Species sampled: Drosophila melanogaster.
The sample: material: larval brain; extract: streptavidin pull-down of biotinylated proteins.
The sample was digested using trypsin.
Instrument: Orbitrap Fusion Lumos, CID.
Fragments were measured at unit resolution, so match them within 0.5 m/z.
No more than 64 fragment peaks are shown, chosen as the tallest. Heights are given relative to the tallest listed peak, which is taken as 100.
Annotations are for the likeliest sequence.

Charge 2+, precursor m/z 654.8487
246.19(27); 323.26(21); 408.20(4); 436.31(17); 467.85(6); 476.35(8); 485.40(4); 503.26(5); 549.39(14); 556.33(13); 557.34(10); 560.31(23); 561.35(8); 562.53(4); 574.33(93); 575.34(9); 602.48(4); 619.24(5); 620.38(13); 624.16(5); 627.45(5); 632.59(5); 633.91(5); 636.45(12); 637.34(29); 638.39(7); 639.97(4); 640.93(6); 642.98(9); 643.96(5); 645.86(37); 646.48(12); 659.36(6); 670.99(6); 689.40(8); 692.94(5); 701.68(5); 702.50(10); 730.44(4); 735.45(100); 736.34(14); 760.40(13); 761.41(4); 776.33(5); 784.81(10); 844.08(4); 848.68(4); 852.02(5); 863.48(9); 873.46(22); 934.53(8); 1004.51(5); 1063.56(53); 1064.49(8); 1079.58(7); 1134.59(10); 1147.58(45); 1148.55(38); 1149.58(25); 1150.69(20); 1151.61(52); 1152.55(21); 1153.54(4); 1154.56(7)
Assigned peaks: {"246.19": "y_2", "574.33": "y_5", "689.40": "y_6", "760.40": "y_7", "873.46": "y_8", "436.31": "b_1", "549.39": "b_2", "620.38": "b_3", "735.45": "b_4", "863.48": "b_5", "934.53": "b_6", "1063.56": "b_7", "1134.59": "b_8", "556.33": "y_5-H2O", "602.48": "b_3-H2O", "408.20": "a_1", "645.86": "prec-H2O^2", "575.34": "y_5 13C", "736.34": "b_4 13C", "761.41": "y_7 13C", "1064.49": "b_7 13C"}
ID: (+304.21)-MLADQAEAR
Chance of being right: 99%
Not ruled out: none
Mods: a TMTpro tag on the N-terminus
Explained intensity: 49%
Bonds covered: 8 of 8
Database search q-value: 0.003
Protein match: Large ribosomal subunit protein eL19 (RpL19, P36241)
Location: 154-162
Neutral mass: 1307.683 Da